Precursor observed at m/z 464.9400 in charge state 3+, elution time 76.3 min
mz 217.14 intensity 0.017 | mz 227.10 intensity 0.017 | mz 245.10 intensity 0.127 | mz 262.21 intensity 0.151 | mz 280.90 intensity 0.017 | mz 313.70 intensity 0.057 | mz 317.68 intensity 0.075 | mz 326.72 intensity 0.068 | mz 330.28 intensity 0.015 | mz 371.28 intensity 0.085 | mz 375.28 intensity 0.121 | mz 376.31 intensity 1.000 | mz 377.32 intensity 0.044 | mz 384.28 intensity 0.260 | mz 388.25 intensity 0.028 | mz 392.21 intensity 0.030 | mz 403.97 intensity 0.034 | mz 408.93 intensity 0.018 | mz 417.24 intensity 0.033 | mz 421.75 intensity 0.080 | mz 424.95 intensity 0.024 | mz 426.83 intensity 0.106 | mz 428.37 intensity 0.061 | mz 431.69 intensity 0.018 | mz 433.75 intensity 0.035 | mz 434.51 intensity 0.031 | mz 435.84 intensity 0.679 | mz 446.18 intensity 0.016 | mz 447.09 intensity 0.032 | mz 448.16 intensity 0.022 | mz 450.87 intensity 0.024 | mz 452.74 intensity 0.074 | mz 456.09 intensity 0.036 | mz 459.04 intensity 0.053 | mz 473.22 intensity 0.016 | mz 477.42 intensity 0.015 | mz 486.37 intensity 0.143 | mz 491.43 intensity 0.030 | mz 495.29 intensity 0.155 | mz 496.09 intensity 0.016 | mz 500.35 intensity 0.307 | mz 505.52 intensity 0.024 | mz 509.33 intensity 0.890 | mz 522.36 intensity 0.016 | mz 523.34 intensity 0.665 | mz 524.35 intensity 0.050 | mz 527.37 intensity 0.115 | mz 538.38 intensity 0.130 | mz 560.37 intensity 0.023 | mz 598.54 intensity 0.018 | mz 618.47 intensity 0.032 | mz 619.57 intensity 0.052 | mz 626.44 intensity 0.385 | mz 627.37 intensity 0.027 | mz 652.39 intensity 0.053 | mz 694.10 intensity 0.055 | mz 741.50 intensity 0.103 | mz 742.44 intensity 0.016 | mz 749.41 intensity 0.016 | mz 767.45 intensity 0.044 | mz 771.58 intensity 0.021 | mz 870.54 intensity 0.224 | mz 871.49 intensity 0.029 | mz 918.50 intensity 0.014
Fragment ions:
y1 +K[TMT6plex]: 376.31
y2 +F: 523.34
y2++: 262.21
y3 +E: 652.39
y3++: 326.72
y4 +D: 767.45
y4++: 384.28
y5++ +V: 433.75
b5: 527.37
b6 +V: 626.44
b6++: 313.70
b7 +D: 741.50
b7++: 371.28
b8 +E: 870.54
b8++: 435.84
b9++ +F: 509.33
b8-H2O++: 426.83
b9-H2O++: 500.35
y1 13C: 377.32
y2 13C: 524.35
b6 13C: 627.37
b7 13C: 742.44
b8 13C: 871.49
Leading candidate: RLGSLVDEFK[TMT6plex], probability 99%
Modified residues: a TMT 6/10/11-plex tag on K10
Elemental formula: C60[13C]4H106N15[15N]O18
Bonds covered: 5 of 9
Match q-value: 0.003
Protein: X-ray repair cross-complementing protein 6 (XRCC6, P12956)
Position in protein: 517-526
Neutral mass: 1391.798 Da

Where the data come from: In terms of species, the sample is from Homo sapiens. The sample: run type: fraction series; strain: Jurkat; material: cells; health: T-cell acute lymphoblastic leukemia cell line; time: 4 hours; tmt channels: vehicle (DMSO) x3, ALV1 1 µM, ALV2 1 µM; fraction: 9. Peptides were produced with trypsin as the protease. How were the spectra acquired? On Orbitrap Fusion Lumos, using CID. The fragment scans are low resolution (about ±0.5 m/z).